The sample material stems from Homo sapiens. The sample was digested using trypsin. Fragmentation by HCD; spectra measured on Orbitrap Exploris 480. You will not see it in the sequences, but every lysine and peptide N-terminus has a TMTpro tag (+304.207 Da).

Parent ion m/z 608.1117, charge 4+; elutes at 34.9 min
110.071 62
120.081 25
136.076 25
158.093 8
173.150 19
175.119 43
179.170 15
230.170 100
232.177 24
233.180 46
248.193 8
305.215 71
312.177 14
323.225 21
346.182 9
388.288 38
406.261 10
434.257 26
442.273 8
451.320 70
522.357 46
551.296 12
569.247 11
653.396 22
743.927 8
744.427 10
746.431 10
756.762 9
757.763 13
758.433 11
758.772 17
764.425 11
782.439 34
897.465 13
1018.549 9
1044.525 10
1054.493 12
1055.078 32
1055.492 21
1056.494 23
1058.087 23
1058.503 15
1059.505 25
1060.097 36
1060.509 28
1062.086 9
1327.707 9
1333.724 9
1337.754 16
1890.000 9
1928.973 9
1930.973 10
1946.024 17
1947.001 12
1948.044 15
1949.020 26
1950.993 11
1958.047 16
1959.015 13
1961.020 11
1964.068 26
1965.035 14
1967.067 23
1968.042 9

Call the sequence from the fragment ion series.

At charge 4+, a precursor m/z of 608.1117 gives a neutral mass of 2428.418 Da.

y series (read from the C-terminus; start 19.018, water plus a proton):
y1 451.320: +432.302 = K(+304.21)
y2 522.357: +71.037 = A
y3 653.396: +131.039 = M
y4 782.439: +129.043 = E
y5 897.465: +115.026 = D
y6 1044.525: +147.060 = F
From: last y ion; to: whole peptide (MH+); difference: 1384.90 = a gap, not read here

Reading, N- to C-terminus: [1384.90 Da]FDEMAK (unresolved stretches are given as masses).

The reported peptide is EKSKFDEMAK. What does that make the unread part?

1384.90: [+304.2071]-EK[+304.2071]SK[+304.2071], 1384.886 by calculation
Its calculated mass is 2428.414 Da, and the precursor gives 2428.418.

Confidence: 0.90
Could also be: EKSKFEDMAK, probability 0.10
Peak identities under the best match: 120.081 immonium F, 305.215 whole tag, 406.261 a1, 434.257 b1, 451.320 y1, 522.357 y2, 653.396 y3, 764.425 y4-H2O, 782.439 y4, 897.465 y5, 1044.525 y6